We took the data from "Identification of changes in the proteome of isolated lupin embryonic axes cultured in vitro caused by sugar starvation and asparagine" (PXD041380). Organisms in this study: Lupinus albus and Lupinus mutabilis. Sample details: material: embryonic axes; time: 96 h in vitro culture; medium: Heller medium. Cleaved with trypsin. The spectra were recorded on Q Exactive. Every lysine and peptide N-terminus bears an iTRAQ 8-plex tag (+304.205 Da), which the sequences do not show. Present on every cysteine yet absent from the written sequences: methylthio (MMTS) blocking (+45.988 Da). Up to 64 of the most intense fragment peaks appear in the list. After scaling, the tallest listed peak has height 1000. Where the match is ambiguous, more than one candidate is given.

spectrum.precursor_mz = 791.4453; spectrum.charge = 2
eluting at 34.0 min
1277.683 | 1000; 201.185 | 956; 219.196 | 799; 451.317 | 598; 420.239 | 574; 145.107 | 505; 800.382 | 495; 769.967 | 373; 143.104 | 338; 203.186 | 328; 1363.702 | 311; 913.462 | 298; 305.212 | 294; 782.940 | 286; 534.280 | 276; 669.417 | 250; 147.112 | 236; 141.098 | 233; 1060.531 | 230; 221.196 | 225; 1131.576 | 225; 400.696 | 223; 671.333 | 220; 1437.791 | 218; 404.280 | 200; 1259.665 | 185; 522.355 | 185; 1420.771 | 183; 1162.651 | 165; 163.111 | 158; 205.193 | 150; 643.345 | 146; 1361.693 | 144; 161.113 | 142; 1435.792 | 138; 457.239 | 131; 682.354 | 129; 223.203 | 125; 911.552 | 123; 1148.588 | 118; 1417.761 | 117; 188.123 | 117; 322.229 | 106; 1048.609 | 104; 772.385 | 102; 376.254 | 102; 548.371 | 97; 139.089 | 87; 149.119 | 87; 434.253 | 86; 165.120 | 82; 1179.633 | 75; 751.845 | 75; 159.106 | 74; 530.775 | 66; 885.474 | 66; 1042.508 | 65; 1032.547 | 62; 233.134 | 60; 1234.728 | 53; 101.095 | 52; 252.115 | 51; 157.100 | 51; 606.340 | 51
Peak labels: 451.32 = y1; 522.36 = y2; 669.42 = y3; 911.55 = y5; 1048.61 = y6; 1162.65 = y7; 420.24 = b1; 534.28 = b2; 671.33 = b3; 800.38 = b4; 400.70 = b4++; 913.46 = b5; 457.24 = b5++; 1060.53 = b6; 530.78 = b6++; 1131.58 = b7; 1042.51 = b6-H2O; 643.35 = a3; 772.39 = a4; 885.47 = a5; 1032.55 = a6; 782.94 = prec-NH3++; 305.21 = cleaved tag
Proposed peptide: DNHEIFAK
Probability: 99%
Modifications: only the fixed ones
Precursor error: -0.7 ppm
Matched intensity: 38%